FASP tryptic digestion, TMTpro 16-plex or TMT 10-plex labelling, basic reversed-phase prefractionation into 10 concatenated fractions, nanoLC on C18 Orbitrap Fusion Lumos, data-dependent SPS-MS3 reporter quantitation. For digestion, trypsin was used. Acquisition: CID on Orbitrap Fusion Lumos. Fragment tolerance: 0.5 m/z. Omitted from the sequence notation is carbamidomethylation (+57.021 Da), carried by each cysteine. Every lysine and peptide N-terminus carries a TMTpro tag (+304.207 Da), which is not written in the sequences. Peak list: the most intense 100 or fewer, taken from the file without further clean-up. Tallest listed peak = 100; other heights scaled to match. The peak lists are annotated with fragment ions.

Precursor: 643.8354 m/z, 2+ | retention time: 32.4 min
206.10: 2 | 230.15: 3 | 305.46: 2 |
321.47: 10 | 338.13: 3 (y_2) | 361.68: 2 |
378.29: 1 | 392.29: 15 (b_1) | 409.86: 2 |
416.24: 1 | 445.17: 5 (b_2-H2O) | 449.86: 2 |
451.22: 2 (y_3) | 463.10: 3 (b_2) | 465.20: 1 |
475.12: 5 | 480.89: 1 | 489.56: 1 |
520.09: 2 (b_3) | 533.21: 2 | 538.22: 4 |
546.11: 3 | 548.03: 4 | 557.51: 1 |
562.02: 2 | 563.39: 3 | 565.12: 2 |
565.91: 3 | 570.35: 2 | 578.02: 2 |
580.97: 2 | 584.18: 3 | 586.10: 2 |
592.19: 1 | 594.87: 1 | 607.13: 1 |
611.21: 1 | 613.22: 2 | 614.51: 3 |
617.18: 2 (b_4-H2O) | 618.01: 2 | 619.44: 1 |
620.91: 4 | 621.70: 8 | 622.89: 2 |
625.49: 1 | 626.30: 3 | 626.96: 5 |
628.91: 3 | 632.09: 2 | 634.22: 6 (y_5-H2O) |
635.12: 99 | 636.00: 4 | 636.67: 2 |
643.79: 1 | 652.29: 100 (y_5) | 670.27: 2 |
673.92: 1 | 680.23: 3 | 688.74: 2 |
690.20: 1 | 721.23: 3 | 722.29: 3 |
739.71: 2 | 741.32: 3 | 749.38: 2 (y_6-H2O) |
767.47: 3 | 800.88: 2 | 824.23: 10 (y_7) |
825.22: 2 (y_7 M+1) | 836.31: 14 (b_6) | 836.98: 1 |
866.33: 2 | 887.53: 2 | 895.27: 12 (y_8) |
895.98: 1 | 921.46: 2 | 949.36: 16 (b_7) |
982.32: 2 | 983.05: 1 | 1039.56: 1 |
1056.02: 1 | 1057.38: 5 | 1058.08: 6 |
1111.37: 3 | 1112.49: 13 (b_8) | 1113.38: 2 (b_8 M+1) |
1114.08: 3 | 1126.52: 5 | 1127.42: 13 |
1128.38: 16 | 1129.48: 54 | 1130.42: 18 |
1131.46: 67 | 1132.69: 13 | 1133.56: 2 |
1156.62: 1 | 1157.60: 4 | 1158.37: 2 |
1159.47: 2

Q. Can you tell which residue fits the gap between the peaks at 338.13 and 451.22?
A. The interval measures 113.09 and matches leucine or isoleucine (L/I), residue mass 113.08.

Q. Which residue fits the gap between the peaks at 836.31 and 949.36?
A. It works out to 113.05, which fits leucine or isoleucine (L/I) (residue mass 113.08).

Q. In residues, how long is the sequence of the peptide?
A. Its length is 9 residues.

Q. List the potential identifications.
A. SAGDSNIYR (prob. 99%)